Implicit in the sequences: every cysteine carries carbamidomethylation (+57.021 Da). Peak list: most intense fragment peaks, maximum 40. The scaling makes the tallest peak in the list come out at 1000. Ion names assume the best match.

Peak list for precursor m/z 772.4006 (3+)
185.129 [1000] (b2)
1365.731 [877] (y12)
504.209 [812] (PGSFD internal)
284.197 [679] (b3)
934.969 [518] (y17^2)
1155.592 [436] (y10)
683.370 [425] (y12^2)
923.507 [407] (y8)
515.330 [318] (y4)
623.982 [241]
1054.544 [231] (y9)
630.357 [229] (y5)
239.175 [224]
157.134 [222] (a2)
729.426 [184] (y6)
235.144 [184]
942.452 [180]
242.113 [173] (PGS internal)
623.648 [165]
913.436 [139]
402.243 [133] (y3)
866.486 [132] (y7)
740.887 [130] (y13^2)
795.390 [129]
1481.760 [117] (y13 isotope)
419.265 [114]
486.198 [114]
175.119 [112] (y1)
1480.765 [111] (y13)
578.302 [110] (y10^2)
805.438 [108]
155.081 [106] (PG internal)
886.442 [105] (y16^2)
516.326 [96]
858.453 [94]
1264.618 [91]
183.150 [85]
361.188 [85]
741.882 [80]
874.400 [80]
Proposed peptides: {"IAVYPGSFDPITMGHVDIINR": "99%"}
Modifications: none | Molecular formula: C105H163N27O30S | Theoretical neutral mass: 2314.1780 Da | From protein: Phosphopantetheine adenylyltransferase (coaD, Q6MQ60) | Taxon: Bdellovibrio bacteriovorus | Measured neutral mass: 2314.180 Da

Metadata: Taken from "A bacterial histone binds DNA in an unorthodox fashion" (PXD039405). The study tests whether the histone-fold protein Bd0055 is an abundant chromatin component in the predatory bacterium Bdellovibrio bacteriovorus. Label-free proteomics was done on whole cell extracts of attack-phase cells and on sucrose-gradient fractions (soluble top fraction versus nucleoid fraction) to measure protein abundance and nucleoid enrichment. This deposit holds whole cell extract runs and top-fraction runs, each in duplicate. Recorded for this sample: organism: Bdellovibrio bacteriovorus; material: cells; extract: whole cell extract; method: Q Exactive, HCD, 120 min gradient. Proteins were cut into peptides with trypsin. Fragmentation technique: HCD.